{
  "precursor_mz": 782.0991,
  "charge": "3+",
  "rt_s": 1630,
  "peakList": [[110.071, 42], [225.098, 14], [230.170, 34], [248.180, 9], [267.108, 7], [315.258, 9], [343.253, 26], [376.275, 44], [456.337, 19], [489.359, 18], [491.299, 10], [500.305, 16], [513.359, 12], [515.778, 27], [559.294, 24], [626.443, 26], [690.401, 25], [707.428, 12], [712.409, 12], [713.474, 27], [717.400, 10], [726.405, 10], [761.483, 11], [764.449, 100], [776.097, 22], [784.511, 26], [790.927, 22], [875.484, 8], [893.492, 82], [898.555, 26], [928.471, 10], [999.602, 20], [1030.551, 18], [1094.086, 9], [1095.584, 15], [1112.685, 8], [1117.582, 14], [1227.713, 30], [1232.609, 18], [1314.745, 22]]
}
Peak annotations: 376.275 (y1), 489.359 (y2), 707.428 (y3), 764.449 (y4), 893.492 (y5), 1030.551 (y6), 515.778 (y6 2+), 1117.582 (y7), 559.294 (y7 2+), 1232.609 (y8), 343.253 (b1), 456.337 (b2), 513.359 (b3), 626.443 (b4), 713.474 (b5), 784.511 (b6), 898.555 (b7), 999.602 (b8), 1112.685 (b9), 1227.713 (b10), 1314.745 (b11), 726.405 (b12 2+), 790.927 (b13 2+), 928.471 (b15 2+), 690.401 (y3-NH3), 875.484 (y5-H2O), 717.400 (b12-H2O 2+), 315.258 (a1), 776.097 (p-H2O 3+), 225.098 (internal-SH), 267.108 (internal-HE), 110.071 (imm. H), 230.170 (intact tag)
Call: [+229.1629]-LIGLSANTLDSHEGW[+31.9898]IK[+229.1629] (confidence 90%)
Elemental formula: C99[13C]8H172N24[15N]2O32
Explained intensity: 91%
Bond coverage: 16 of 16
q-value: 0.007
Species: Chaetomium thermophilum
Precursor neutral mass: 2343.275 Da

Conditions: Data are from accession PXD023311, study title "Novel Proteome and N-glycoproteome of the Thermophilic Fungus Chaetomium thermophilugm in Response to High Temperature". Taxon: Thermochaetoides thermophila. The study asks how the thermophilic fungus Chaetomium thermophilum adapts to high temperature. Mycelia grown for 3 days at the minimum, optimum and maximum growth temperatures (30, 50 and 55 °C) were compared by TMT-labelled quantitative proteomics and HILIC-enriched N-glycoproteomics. Conditions of this sample: strain: CGMCC 3.17990; material: mycelium; medium: CCM medium; time: 3 days growth; temperature: 30, 50 and 55 °C mixed in one TMT set; fraction: 12. The proteins were cleaved with trypsin. Note that the data were acquired on Q Exactive Plus with HCD fragmentation.